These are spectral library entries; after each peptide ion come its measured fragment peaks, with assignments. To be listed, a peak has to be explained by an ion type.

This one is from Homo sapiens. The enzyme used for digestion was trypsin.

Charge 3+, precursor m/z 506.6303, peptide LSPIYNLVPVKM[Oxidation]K
618.364(100.00%) [y5],
488.251(46.58%) [internal-PIYN],
601.334(33.98%) [y5-NH3],
554.368(30.52%) [y5-CH4SO],
173.128(26.32%) [a2],
201.123(18.41%) [b2],
422.242(12.23%) [y3],
294.148(12.19%) [y2],
1107.624(11.33%) [y9],
325.223(10.14%) [internal-PVK],
1043.623(8.64%) [y9-CH4SO],
717.434(7.87%) [y6],
391.197(7.76%) [internal-IYN],
1317.762(6.82%) [y11],
688.366(6.56%) [b6],
374.210(6.54%) [internal-PIY],
944.551(4.99%) [y8],
147.113(4.90%) [y1],
700.402(4.53%) [y6-NH3]
Certainty: 99%

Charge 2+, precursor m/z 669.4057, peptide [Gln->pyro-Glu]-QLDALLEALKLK
814.539(100.00%) [y7],
411.187(97.26%) [b4],
340.150(58.53%) [b3],
701.456(57.33%) [y6],
927.626(37.82%) [y8],
383.192(32.35%) [a4],
524.271(30.60%) [b5],
572.412(21.16%) [y5],
496.277(18.41%) [a5],
388.292(14.41%) [y3],
314.171(13.97%) [internal-LEA],
225.123(12.65%) [b2],
197.129(11.76%) [a2],
147.113(10.47%) [y1],
998.660(9.78%) [y9],
260.197(9.74%) [y2],
637.357(9.72%) [b6],
427.257(8.28%) [internal-ALLE],
501.376(7.23%) [y4]
Certainty: 99%